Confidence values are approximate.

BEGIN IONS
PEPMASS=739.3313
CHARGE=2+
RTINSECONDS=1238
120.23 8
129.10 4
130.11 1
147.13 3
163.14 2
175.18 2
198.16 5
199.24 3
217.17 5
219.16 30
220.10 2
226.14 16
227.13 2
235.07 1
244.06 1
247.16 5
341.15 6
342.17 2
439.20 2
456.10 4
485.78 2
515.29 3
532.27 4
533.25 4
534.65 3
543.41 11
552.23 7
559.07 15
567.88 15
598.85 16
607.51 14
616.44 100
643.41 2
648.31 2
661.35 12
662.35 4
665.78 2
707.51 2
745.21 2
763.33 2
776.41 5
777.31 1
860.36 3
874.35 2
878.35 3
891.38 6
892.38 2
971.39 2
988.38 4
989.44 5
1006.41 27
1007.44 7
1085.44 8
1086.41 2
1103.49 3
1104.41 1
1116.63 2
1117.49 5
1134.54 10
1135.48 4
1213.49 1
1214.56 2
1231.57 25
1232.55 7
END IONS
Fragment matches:
147.13 → y1 +K
532.27 → y4 +RND
661.35 → y5 +E
776.41 → y6 +D
891.38 → y7 +D
1006.41 → y8 +D
1134.54 → y9 +Q
567.88 → y9++
1231.57 → y10 +P
616.44 → y10++
247.16 → b2 +FV
129.10 → y1-H2O
515.29 → y4-NH3
643.41 → y5-H2O
988.38 → y8-H2O
989.44 → y8-NH3
1117.49 → y9-NH3
1213.49 → y10-H2O
1214.56 → y10-NH3
607.51 → y10-H2O++
1085.44 → b9-NH3
219.16 → a2
662.35 → y5 isotope
777.31 → y6 isotope
892.38 → y7 isotope
1007.44 → y8 isotope
1086.41 → b9-NH3 isotope
1135.48 → y9 isotope
1232.55 → y10 isotope
Possible sequences:
#1 FVPQDDDERNDK | 0.99
PTMs: none | Chemical formula: C61H92N18O25 | Mass error: -0.0 ppm | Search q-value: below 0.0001 | Protein: 6-phosphogluconolactonase (pgl, A0QWX6) | Position in protein: 75-86 | Order not shown by the fragments: F1-V2, R9-D11

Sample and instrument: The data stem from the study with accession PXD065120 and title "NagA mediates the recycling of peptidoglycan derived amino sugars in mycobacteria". Taxonomy: Mycolicibacterium smegmatis. Experimental condition: material: whole cells; medium: Middlebrook 7H9; time: mid-exponential phase (OD600 0.8); genotype: wild type. Digestion: trypsin. Mass spectrometer: Orbitrap Fusion. The fragment scans are low resolution (about ±0.5 m/z).